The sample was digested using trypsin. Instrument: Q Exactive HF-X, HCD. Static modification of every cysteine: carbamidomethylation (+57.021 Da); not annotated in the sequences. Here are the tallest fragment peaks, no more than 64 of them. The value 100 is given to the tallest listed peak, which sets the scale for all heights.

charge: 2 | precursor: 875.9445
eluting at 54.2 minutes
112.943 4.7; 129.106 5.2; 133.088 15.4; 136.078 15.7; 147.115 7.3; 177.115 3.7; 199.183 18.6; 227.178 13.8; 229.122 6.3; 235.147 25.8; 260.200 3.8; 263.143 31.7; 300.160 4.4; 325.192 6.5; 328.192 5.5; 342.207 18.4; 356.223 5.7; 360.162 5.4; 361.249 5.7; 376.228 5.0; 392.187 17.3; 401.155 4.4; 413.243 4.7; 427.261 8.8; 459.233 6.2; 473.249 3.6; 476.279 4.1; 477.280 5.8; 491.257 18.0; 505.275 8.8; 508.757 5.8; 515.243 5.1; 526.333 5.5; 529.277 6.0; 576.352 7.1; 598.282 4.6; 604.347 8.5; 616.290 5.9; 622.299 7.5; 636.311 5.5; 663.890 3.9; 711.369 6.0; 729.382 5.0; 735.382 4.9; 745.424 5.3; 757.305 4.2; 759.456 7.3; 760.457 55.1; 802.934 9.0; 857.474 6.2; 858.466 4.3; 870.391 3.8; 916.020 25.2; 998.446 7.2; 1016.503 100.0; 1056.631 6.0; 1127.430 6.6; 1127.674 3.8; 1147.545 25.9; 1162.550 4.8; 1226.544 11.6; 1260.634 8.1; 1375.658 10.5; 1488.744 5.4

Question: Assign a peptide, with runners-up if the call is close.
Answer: VYLDLMPEENASEIK
Probability: 99%

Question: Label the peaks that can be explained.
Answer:
* 136.08 = Imm-Y
* 147.12 = y1
* 229.12 = LD internal
* 235.15 = a2
* 260.20 = y2
* 263.14 = b2
* 342.21 = LDL internal
* 360.16 = DLM internal
* 376.23 = b3
* 392.19 = YLD internal
* 473.25 = b4-H2O
* 476.28 = y4
* 491.26 = b4
* 505.28 = YLDL internal
* 508.76 = y9++
* 604.35 = b5
* 622.30 = y11-NH3++
* 735.38 = b6
* 1016.50 = y9
* 1147.55 = y10
* 1260.63 = y11
* 1375.66 = y12
* 1488.74 = y13
Probably mixed in: LIEAVVETDEDLMM[Oxidation]K, 2+, precursor 876.44. Ions: b2 227.18, b3 356.22, b4 427.26, b5 526.33, y10 1226.54